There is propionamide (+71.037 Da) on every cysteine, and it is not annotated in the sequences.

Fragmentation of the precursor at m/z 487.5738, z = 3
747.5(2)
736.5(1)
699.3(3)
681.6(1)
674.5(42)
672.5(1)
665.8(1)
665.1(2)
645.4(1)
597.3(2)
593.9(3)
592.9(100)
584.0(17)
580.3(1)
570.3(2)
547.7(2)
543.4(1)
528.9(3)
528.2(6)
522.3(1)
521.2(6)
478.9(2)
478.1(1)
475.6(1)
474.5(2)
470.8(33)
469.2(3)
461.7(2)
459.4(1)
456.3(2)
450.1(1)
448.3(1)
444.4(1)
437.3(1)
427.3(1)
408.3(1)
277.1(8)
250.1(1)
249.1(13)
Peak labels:
469.2  y3
570.3  y4
699.3  y5
470.8  y7^2
528.2  y8^2
592.9  y9^2
674.5  y10^2
521.2  b4
584.0  y9-H2O^2
249.1  a2
522.3  b4 13C
Putative peptide: LYEDLKETYMR
Reliability: 99%
Chemical formula: C65H101N15O21S | Theoretical neutral mass: 1459.7017 Da | Precursor error: -1.5 ppm | Intensity explained: 82% | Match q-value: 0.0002 | Measured neutral mass: 1459.700 Da | Stretches of unproven order: L5-K6, Y9-R11

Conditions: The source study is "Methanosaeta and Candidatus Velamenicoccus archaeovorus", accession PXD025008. Recorded for this sample: run type: fraction series; organism: Methanosaeta and Candidatus Velamenicoccus archaeovorus (enrichment culture); material: cells; medium: methanogenic medium with limonene as carbon source; extract: 10 000 S pellet (10kS cells); fraction: gel slice 02. Proteolytic enzyme: trypsin. Instrument and fragmentation method: LTQ Orbitrap Velos, CID. Fragment m/z values are accurate only to about 0.5.